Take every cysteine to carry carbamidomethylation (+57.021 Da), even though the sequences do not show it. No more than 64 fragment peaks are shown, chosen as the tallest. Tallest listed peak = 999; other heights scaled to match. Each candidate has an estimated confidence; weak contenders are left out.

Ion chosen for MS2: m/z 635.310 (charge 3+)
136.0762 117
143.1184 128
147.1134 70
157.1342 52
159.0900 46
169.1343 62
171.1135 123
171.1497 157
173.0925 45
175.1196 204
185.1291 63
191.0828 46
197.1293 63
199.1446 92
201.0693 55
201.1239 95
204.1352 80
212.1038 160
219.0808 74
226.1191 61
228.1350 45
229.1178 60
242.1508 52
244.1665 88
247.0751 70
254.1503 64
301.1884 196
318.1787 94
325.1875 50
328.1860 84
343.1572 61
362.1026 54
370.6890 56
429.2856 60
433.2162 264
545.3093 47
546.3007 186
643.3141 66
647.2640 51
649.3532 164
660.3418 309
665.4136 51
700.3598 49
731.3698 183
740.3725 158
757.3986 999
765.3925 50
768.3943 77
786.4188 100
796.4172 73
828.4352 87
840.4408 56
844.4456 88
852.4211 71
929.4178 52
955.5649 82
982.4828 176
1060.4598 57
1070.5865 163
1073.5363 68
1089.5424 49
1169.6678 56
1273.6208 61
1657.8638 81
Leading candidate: MDDLDKLNDIADNINGK
Match confidence: near certain, 98%
Lower-ranked matches: nothing close
Modifications: none
Formula: C78H130N22O31S
Theoretical neutral mass: 1902.8993 Da
Intensity explained: 22%
Cleavages seen: 10 of 16
Source protein: NADH-quinone oxidoreductase subunit F (nqo4, A0ABY3Z4B7)
Location: 381-397
Organism: Streptomyces rimosus
Residues whose order the peaks leave open: M1-D2, L4-L7, N8-D9, N13-I14
Peak labels:
147.1134 → y(1)
204.1352 → y(2)
318.1787 → y(3)
545.3093 → y(5)
660.3418 → y(6)
731.3698 → y(7)
844.4456 → y(8)
1073.5363 → y(10)
1657.8638 → y(15)
247.0751 → b(2)
362.1026 → b(3)
1060.4598 → b(9)
643.3141 → y(6)-17
649.3532 → y(12)-17^2+
219.0808 → a(2)
Likely co-fragmented peptide: GLATGLGDEGGFAPNLGSNR, charge 3, m/z 634.98; its peaks: b(2) 171.1135, y(1) 175.1196, b(3) 242.1508, y(4) 433.2162, y(5) 546.3007, y(7) 757.3986, y(8) 828.4352, y(11) 1089.5424

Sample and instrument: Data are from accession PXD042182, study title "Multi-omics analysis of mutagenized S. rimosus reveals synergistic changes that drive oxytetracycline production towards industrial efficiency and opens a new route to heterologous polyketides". In terms of species, the sample is from Streptomyces rimosus subsp. rimosus. Conditions of this sample: material: cells. The digest was prepared with trypsin. Recorded on Q Exactive HF. Fragment peaks have been charge-reduced to 1+ wherever their charge could be determined.